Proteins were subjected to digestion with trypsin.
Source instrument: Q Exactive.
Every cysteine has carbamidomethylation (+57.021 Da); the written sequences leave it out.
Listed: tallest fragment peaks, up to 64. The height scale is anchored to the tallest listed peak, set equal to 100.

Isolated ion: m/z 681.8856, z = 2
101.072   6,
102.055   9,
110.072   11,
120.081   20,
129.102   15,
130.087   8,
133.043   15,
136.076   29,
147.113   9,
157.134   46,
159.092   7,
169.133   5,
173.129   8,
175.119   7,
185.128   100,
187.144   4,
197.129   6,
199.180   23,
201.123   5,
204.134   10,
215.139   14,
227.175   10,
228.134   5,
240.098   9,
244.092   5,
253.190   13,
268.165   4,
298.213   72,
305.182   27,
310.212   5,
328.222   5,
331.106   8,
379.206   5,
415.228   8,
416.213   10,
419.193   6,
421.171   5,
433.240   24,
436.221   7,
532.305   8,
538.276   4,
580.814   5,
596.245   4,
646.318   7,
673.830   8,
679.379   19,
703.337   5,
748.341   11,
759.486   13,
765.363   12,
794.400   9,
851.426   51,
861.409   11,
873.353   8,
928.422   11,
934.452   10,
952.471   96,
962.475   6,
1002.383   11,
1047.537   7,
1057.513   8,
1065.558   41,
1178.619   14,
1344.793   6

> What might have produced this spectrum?
ALLLTGDFVQTGK - 99%

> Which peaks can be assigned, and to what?
101.072	imm(Q)
120.081	imm(F)
129.102	y1-H2O
130.087	y1-NH3
147.113	y1
157.134	a2
185.128	b2
187.144	LT-CO internal
197.129	LT-H2O internal
199.180	LL-CO internal
204.134	y2
215.139	LT internal
227.175	LL internal
228.134	VQ internal
298.213	b3
305.182	y3
310.212	LLT-H2O internal
328.222	LLT internal
415.228	y4-H2O
416.213	y4-NH3
419.193	GDFV internal
421.171	TGDF internal
433.240	y4
532.305	y5
580.814	y11-H2O²⁺
679.379	y6
794.400	y7
851.426	y8
934.452	y9-H2O
952.471	y9
1047.537	y10-H2O
1065.558	y10
Probably mixed in: QLHWAEYIENYCMGTK [z=3] - b3 379.206, y4 436.221, b6 765.363, y7 873.353